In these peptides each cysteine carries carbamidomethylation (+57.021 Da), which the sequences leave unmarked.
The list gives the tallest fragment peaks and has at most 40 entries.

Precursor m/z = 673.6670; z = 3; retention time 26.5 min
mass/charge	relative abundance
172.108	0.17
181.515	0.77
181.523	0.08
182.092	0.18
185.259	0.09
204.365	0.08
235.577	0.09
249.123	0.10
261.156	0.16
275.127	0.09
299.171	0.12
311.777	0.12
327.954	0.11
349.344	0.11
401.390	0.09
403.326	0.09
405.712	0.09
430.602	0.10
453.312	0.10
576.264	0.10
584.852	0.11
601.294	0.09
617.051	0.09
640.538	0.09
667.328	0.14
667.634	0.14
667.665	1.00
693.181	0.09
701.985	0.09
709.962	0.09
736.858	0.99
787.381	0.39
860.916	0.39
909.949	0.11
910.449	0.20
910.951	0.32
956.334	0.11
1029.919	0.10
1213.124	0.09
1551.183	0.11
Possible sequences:
  QAVFTPNGDRIVSSGNDNK [very likely, 90%]
Modifications: none
Formula: C84H135N27O31
Calculated monoisotopic mass: 2017.9817 Da
Bonds covered: 5 of 18
From protein: Ion transport domain-containing protein (CHLRE_10g434600v5, A0A2K3DA34)
Position in protein: 278-296
Peak identities: 261.156: y2 | 736.858: y14++ | 787.381: y15++ | 860.916: y16++ | 910.449: y17++ | 299.171: b3 | 182.092: b2-H2O | 172.108: a2 | 667.665: p-H2O+++ | 249.123: FT internal | 910.951: y17++ iso1

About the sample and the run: The sample material stems from Chlamydomonas reinhardtii. Recorded for this sample: strain: CC-4422 (dhc1b-3, mt+); genotype: dhc1b-3 temperature-sensitive dynein-2 heavy chain mutant; material: cilia; treatment: 34 °C for 10 hours, in situ DSSO cross-linking; medium: Tris-acetate-phosphate (TAP); extract: DSSO cross-linked peptides, size exclusion chromatography fraction; fraction: SEC C4. Enzyme used for proteolysis: trypsin. The instrument in this experiment was Orbitrap Eclipse.